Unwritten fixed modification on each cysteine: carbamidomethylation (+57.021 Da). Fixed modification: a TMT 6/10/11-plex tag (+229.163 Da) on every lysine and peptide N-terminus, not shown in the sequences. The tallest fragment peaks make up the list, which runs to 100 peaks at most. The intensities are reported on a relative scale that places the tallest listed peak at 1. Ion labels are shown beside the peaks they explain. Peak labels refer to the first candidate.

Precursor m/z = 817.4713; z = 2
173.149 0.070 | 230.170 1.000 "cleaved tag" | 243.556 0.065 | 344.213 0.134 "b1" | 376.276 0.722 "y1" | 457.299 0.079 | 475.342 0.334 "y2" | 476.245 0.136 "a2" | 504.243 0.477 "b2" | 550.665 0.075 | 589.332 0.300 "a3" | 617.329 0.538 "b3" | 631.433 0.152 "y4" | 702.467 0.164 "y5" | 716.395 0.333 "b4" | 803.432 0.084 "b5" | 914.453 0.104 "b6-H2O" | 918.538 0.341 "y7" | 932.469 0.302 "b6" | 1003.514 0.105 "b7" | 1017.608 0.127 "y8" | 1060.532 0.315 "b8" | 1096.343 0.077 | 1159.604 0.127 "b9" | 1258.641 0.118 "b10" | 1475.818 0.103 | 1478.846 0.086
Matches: {"NCLVSEAGVVK": 0.99}
Theoretical neutral mass: 1632.9275 Da
Intensity explained: 91%
Order not shown by the fragments: none

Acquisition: Sample species: Homo sapiens. The digesting enzyme was trypsin.